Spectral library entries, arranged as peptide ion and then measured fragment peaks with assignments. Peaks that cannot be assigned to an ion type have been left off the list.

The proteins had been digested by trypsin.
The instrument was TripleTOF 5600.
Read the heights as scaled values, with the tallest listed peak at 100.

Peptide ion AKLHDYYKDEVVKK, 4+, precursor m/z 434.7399
Mz 110.070 Int 38 <Imm-H>
Mz 129.101 Int 100 <y1-H2O>
Mz 136.076 Int 38 <Imm-Y>
Mz 147.111 Int 9 <y1>
Mz 200.141 Int 13 <b2>
Mz 257.198 Int 11 <y2-H2O>
Mz 275.209 Int 11 <y2>
Mz 344.144 Int 19 <internal-DEV>
Mz 366.179 Int 11 <internal-LHD>
Mz 374.275 Int 9 <y3>
Mz 416.158 Int 15 <internal-HDY>
Mz 473.342 Int 7 <y4>
Mz 501.257 Int 7 <b8-H2O²⁺>
Mz 512.937 Int 7 <y12³⁺>
Mz 602.378 Int 9 <y5>
Mz 632.312 Int 10 <b10²⁺>
Mz 643.846 Int 12 <y10²⁺>
Mz 700.378 Int 9 <y6-NH3>
Mz 717.404 Int 8 <y6>
Mz 868.471 Int 59 <precursor²⁺>
Mz 891.444 Int 5 <b7>
Mz 1171.632 Int 11 <y9>
Confidence: 99%

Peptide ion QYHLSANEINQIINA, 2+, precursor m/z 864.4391
Mz 228.135 Int 20 <internal-IN>
Mz 317.185 Int 30 <y3>
Mz 411.173 Int 20 <b3-H2O>
Mz 429.198 Int 20 <b3>
Mz 430.265 Int 20 <y4>
Mz 472.217 Int 20 <b8²⁺>
Mz 525.242 Int 23 <b4-NH3>
Mz 542.280 Int 20 <b4>
Mz 641.291 Int 21 <b11-NH3²⁺>
Mz 649.805 Int 60 <b11²⁺>
Mz 672.377 Int 40 <y6>
Mz 697.848 Int 20 <b12-NH3²⁺>
Mz 706.359 Int 100 <b12²⁺>
Mz 762.894 Int 70 <b13²⁺>
Mz 811.417 Int 30 <b14-NH3²⁺>
Mz 819.935 Int 33 <b14²⁺>
Mz 855.933 Int 33 <precursor-NH3²⁺>
Mz 926.402 Int 20 <b8-NH3>
Mz 943.444 Int 20 <b8>
Mz 1038.489 Int 20 <b9-H2O>
Mz 1056.511 Int 40 <b9>
Mz 1170.571 Int 20 <b10>
Mz 1298.630 Int 53 <b11>
Mz 1394.691 Int 45 <b12-NH3>
Mz 1411.682 Int 40 <b12>
Confidence: 99%

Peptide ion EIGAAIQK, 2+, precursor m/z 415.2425
Mz 129.067 Int 23 <internal-GA>
Mz 215.140 Int 34 <a2>
Mz 258.146 Int 26 <y2-NH3>
Mz 282.146 Int 20 <b3-H2O>
Mz 313.188 Int 16 <internal-AIQ>
Mz 388.254 Int 13 <y3>
Mz 442.261 Int 11 <y4-NH3>
Mz 459.292 Int 57 <y4>
Mz 530.323 Int 11 <y5>
Mz 537.300 Int 10 <b6-H2O>
Mz 587.349 Int 100 <y6>
Confidence: 99%